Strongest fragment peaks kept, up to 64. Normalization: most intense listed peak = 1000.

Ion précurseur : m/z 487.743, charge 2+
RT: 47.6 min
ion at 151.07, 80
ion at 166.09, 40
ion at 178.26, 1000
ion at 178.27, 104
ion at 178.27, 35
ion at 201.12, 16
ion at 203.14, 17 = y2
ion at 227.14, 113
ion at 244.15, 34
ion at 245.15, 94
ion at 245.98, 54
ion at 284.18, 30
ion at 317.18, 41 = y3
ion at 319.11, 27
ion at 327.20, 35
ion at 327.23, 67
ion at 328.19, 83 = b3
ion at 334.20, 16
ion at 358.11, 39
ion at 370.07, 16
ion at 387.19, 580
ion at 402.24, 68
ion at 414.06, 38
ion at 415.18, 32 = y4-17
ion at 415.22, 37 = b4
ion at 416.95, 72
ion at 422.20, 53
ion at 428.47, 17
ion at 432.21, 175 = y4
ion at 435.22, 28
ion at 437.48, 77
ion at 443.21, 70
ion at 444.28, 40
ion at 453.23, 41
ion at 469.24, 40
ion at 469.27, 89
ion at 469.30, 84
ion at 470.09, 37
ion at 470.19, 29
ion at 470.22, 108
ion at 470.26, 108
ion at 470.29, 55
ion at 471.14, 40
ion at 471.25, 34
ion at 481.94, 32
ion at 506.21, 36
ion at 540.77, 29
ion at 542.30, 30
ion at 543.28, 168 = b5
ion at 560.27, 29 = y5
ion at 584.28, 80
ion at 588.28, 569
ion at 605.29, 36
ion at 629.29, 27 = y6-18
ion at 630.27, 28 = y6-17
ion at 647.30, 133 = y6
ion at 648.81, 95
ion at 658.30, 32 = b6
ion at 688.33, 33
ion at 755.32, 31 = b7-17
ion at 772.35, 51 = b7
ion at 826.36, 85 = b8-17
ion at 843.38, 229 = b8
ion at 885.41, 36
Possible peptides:
  VDISQDNAL, 0.99
PTMs: none | Molecular formula: C40H67N11O17 | Intensity explained: 21% | Protein match: SH3 domain-binding glutamic acid-rich-like protein 3 (SH3BGRL3, Q9H299) | Position in protein: 38-46 | Protein's organism: Homo sapiens | Neutral mass: 973.471 Da | Stretches of unproven order: V1-I3

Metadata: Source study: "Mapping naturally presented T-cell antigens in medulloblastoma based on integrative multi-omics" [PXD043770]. The sample comes from Homo sapiens. Experimental condition: material: brain tumor tissue; clinical group: medulloblastoma; extract: HLA class I immunoprecipitation (W6/32). No protease step here; the peptides were measured undigested. Setup: Orbitrap Fusion Lumos, CID.